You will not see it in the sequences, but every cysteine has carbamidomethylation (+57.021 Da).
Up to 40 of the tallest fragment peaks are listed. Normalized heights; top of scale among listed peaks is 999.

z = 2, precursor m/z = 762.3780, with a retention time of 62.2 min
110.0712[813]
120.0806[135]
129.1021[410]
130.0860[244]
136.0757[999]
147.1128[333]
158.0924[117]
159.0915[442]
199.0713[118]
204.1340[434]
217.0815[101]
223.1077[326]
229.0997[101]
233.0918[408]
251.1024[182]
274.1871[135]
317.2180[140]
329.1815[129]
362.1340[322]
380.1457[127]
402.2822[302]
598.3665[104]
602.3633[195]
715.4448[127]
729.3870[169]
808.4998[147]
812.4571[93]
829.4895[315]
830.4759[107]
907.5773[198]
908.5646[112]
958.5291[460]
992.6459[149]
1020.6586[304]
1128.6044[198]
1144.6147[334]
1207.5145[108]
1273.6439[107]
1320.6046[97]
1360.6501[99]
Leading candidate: YSEWENLRELGK
Certainty: secure
Formula: C68H102N18O22
Explained intensity: 64%
Bond coverage: 9 of 11
Neutral mass: 1522.741 Da
Assignments: 129.1021 (y1-H2O) | 130.0860 (y1-NH3) | 136.0757 (imm(Y)) | 147.1128 (y1) | 159.0915 (imm(W)) | 199.0713 (int SE-H2O) | 204.1340 (y2) | 217.0815 (int SE) | 223.1077 (a2) | 233.0918 (b2-H2O) | 251.1024 (b2) | 317.2180 (y3) | 362.1340 (b3-H2O) | 380.1457 (b3) | 602.3633 (y5) | 715.4448 (y6) | 812.4571 (y7-NH3) | 829.4895 (y7) | 958.5291 (y8) | 1144.6147 (y9) | 1273.6439 (y10)
Likely also present: RLTNIPLVLHGASAIPDDVRK [z=3] - 402.2822 (y3) | 598.3665 (b5) | 729.3870 (y6) | 808.4998 (b7) | 907.5773 (b8) | 1020.6586 (b9) | 1128.6044 (y11)

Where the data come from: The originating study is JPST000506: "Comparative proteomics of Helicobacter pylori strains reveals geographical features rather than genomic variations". Sample details: organism: Helicobacter pylori. Proteins were proteolysed with trypsin.